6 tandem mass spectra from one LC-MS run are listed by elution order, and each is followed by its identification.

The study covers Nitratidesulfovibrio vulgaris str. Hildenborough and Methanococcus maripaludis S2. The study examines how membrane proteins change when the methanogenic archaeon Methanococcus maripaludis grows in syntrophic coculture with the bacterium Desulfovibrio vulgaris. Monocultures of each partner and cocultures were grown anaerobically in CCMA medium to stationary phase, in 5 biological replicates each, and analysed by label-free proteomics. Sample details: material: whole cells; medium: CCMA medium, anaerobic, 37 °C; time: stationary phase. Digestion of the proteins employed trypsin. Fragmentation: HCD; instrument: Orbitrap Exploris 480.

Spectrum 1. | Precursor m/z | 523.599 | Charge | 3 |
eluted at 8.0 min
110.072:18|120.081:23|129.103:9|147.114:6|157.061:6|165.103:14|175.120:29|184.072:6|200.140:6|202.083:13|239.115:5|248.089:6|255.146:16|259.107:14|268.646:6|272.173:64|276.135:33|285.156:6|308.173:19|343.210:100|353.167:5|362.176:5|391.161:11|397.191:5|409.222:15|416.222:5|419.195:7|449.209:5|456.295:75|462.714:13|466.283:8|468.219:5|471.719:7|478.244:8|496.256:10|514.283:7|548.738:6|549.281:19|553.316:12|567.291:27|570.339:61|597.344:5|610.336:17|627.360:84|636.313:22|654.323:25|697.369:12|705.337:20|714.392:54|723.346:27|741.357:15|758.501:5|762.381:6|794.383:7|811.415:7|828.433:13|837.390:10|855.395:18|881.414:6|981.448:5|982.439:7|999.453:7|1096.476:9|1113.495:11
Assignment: VAHTSASSNSGNLAPR [99%]
Explained intensity: 81%
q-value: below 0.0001
Ion assignments:
175.12 → y1
272.17 → y2
343.21 → y3
456.30 → y4
570.34 → y5
627.36 → y6
714.39 → y7
828.43 → y8
308.17 → b3
409.22 → b4
496.26 → b5
567.29 → b6
654.32 → b7
741.36 → b8
855.40 → b9
471.72 → b10++
999.45 → b11
1113.50 → b12
255.15 → y2-NH3
553.32 → y5-NH3
610.34 → y6-NH3
697.37 → y7-NH3
811.42 → y8-NH3
478.24 → b5-H2O
549.28 → b6-H2O
636.31 → b7-H2O
723.35 → b8-H2O
362.18 → b8-H2O++
837.39 → b9-H2O
419.20 → b9-H2O++
462.71 → b10-H2O++
981.45 → b11-H2O
1096.48 → b12-NH3
548.74 → b12-NH3++
184.07 → internal SN-H2O
202.08 → internal SN
239.12 → internal HT
259.11 → internal NSG
285.16 → internal GNL
110.07 → imm. H

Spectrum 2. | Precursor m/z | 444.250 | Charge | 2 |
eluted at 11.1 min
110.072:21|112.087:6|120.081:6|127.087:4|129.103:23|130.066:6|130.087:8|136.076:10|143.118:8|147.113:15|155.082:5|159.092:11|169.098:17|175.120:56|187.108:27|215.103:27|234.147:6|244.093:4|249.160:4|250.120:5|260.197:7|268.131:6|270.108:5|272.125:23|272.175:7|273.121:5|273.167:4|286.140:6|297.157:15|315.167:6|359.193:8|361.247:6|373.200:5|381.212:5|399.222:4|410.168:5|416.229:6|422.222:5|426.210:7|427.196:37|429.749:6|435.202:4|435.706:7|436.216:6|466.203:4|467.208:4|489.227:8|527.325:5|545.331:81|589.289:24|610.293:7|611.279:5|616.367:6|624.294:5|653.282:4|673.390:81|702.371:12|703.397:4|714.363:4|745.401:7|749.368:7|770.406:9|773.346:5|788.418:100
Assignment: VDGAPSTLK [99%]
Explained intensity: 54%
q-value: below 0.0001
Ion assignments:
147.11 → y1
260.20 → y2
361.25 → y3
545.33 → y5
273.17 → y5++
616.37 → y6
673.39 → y7
788.42 → y8
215.10 → b2
272.13 → b3
129.10 → y1-H2O
130.09 → y1-NH3
527.33 → y5-H2O
770.41 → y8-H2O
187.11 → a2
169.10 → internal AP
244.09 → internal DGA
268.13 → internal PST-H2O
286.14 → internal PST
399.22 → internal PSTL

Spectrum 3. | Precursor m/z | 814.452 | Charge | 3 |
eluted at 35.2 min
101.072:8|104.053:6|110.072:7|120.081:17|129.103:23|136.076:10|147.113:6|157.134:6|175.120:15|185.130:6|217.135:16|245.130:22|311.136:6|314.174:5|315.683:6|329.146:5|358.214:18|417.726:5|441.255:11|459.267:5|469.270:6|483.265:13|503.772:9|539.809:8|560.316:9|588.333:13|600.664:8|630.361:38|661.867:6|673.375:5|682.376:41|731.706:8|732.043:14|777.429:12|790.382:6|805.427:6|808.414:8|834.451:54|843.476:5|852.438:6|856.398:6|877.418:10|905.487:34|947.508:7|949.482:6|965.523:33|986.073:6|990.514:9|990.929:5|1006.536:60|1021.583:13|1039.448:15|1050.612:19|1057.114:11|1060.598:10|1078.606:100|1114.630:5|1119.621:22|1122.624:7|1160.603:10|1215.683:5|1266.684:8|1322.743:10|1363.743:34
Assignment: EAQAAGRPALIPFLTAGFPTKER [99%]
Explained intensity: 76%
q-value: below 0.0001
Ion assignments:
175.12 → y1
630.36 → y5
315.68 → y5++
777.43 → y6
834.45 → y7
417.73 → y7++
905.49 → y8
1006.54 → y9
503.77 → y9++
1119.62 → y10
560.32 → y10++
1266.68 → y11
1363.74 → y12
682.38 → y12++
986.07 → y18++
1021.58 → y19++
1057.11 → y20++
329.15 → b3
852.44 → b9
965.52 → b10
483.27 → b10++
1078.61 → b11
539.81 → b11++
588.33 → b12++
661.87 → b13++
673.38 → y12-H2O++
311.14 → b3-H2O
947.51 → b10-H2O
1060.60 → b11-H2O
1050.61 → a11
157.13 → internal AL-CO
185.13 → internal AL
217.14 → internal PF-CO
245.13 → internal PF
358.21 → internal IPF
101.07 → imm. Q
120.08 → imm. F

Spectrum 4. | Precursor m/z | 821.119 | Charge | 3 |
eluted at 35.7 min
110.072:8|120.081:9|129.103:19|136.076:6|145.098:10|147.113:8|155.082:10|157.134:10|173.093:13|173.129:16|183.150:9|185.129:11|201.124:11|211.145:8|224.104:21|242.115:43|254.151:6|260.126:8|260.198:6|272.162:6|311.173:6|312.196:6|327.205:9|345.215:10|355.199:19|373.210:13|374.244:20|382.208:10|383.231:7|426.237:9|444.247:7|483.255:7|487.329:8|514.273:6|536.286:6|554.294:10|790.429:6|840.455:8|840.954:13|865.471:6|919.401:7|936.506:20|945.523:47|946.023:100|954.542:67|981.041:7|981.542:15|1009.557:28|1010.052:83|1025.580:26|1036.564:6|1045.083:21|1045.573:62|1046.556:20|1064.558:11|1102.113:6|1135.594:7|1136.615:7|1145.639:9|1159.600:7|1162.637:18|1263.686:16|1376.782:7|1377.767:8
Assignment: ATSLAGAPITAMLTHAPGNGAAIGGLK [99%]
Explained intensity: 73%
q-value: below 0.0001
Ion assignments:
147.11 → y1
260.20 → y2
374.24 → y4
487.33 → y5
1025.58 → y12
1162.64 → y13
1263.69 → y14
1376.78 → y15
840.46 → y18++
945.52 → y20++
981.04 → y21++
1009.56 → y22++
1045.08 → y23++
173.09 → b2
260.13 → b3
373.21 → b4
444.25 → b5
954.54 → b11
129.10 → y1-H2O
1036.56 → y23-NH3++
1136.62 → y25-NH3++
155.08 → b2-H2O
242.12 → b3-H2O
355.20 → b4-H2O
426.24 → b5-H2O
483.26 → b6-H2O
554.29 → b7-H2O
865.47 → b10-H2O
936.51 → b11-H2O
1064.56 → b24-NH3++
145.10 → a2
345.22 → a4
157.13 → internal LA-CO
173.13 → internal SL-CO
183.15 → internal PI-CO
185.13 → internal LA
201.12 → internal SL
211.15 → internal PI
254.15 → internal SLA-H2O
272.16 → internal SLA
312.20 → internal PIT
383.23 → internal APIT
514.27 → internal PITAM
110.07 → imm. H
840.95 → y18++ isotope
946.02 → y20++ isotope
981.54 → y21++ isotope

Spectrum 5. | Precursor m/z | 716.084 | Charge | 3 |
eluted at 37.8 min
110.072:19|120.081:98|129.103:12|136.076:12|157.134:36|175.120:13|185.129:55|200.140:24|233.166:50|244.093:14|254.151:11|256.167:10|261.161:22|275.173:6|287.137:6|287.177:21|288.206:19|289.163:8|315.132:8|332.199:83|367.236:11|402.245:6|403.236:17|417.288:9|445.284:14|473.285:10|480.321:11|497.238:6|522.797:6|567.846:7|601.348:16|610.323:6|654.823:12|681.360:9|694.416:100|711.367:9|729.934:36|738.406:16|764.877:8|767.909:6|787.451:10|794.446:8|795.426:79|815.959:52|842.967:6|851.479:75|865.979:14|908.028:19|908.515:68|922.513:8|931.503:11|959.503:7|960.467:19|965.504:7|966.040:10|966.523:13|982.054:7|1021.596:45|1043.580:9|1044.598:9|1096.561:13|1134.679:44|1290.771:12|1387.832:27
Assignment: ALFIAGDAPGVLLIGHQAINR [99%]
Explained intensity: 77%
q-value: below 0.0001
Ion assignments:
175.12 → y1
289.16 → y2
402.25 → y3
473.29 → y4
601.35 → y5
738.41 → y6
795.43 → y7
908.52 → y8
1021.60 → y9
1134.68 → y10
567.85 → y10++
1290.77 → y12
1387.83 → y13
694.42 → y13++
729.93 → y14++
787.45 → y15++
815.96 → y16++
851.48 → y17++
908.03 → y18++
185.13 → b2
332.20 → b3
445.28 → b4
842.97 → y17-NH3++
157.13 → a2
417.29 → a4
233.17 → internal LF-CO
244.09 → internal AGD
254.15 → internal PGV
261.16 → internal LF
315.13 → internal AGDA
367.24 → internal PGVL
480.32 → internal PGVLL
110.07 → imm. H
120.08 → imm. F

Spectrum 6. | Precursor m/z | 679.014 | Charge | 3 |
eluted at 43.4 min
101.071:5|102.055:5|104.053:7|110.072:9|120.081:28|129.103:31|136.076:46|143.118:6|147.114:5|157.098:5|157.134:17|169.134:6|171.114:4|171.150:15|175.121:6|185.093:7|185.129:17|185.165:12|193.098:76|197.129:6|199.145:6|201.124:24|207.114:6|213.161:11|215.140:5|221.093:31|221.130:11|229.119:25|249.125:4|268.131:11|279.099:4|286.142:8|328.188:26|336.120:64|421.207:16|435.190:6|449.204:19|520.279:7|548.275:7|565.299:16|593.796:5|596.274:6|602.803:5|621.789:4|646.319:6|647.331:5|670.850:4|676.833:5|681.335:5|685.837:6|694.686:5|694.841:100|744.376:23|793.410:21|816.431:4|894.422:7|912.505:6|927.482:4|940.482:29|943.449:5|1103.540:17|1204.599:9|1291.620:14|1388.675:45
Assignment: GYDIVVPSTYFIDMMRK [99%]
Explained intensity: 84%
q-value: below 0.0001
Ion assignments:
147.11 → y1
565.30 → y4
793.41 → y6
940.48 → y7
1103.54 → y8
1204.60 → y9
602.80 → y9++
1291.62 → y10
646.32 → y10++
1388.68 → y11
694.84 → y11++
744.38 → y12++
221.09 → b2
336.12 → b3
449.20 → b4
548.28 → b5
129.10 → y1-H2O
593.80 → y9-H2O++
685.84 → y11-H2O++
193.10 → a2
421.21 → a4
520.28 → a5
157.10 → internal PS-CO
169.13 → internal VP-CO
171.15 → internal VV-CO
185.09 → internal PS
185.17 → internal IV-CO
197.13 → internal VP
199.15 → internal VV
201.12 → internal DI-CO
213.16 → internal IV
229.12 → internal DI
268.13 → internal PST-H2O
279.10 → internal YD
286.14 → internal PST
328.19 → internal DIV
596.27 → internal PSTYF
104.05 → imm. M
120.08 → imm. F
136.08 → imm. Y